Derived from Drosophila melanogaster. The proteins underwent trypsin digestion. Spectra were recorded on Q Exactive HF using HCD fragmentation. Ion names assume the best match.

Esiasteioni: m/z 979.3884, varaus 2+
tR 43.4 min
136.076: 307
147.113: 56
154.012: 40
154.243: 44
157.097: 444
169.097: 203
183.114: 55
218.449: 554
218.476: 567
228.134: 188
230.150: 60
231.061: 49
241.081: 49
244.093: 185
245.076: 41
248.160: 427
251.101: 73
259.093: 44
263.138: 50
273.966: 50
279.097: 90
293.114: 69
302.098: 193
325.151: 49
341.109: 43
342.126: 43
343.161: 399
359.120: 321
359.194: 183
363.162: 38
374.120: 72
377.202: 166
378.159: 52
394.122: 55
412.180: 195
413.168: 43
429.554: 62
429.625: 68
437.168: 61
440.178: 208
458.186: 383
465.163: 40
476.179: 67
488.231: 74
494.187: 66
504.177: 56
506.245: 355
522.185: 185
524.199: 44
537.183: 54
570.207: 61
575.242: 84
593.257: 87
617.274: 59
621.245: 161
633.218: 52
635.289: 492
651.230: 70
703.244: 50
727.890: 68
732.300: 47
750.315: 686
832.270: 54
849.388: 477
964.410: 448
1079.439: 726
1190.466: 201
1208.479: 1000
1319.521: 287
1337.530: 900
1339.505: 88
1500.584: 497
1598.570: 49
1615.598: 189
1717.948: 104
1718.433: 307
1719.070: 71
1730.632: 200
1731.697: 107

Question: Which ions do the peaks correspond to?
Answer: y1 +K 147.11 | y2 +T 248.16 | y3 +E 377.20 | y4 +E 506.25 | y5 +E 635.29 | y6 +D 750.32 | y7 +V 849.39 | y8 +D 964.41 | y9 +D 1079.44 | y11 +EE 1337.53 | y12 +Y 1500.58 | y13 +D 1615.60 | y14 +D 1730.63 | b2 +VG 157.10 | b3 +A 228.13 | b4 +D 343.16 | b5 +D 458.19 | b6 +Y 621.25 | y2-H2O 230.15 | y3-H2O 359.19 | y4-H2O 488.23 | y5-H2O 617.27 | y6-H2O 732.30 | y11-H2O 1319.52 | y13-NH3 1598.57 | b4-H2O 325.15 | b5-H2O 440.18 | a6 593.26 | int DD 231.06 | int EE-H2O 241.08 | int GAD 244.09 | int ED 245.08 | int DY-CO 251.10 | int EE 259.09 | int DY 279.10 | int YE 293.11 | int ADD 302.10 | int GADD 359.12 | int EED 374.12 | int DDY 394.12 | int ADDY 465.16 | int DYEE 537.18 | Imm-Y 136.08

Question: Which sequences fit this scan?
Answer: VGADDYEEDDVDEEETK (very high, 99%)

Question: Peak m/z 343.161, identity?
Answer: The m/z 343.161 peak is b4, meaning the first 4 residues (VGAD), charge 1+.

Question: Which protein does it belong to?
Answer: Translocation protein SEC62 (Trp1, Q9VL49), residues 373 to 389; it is shared, with other genes numbering 1.

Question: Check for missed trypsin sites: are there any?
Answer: There are none.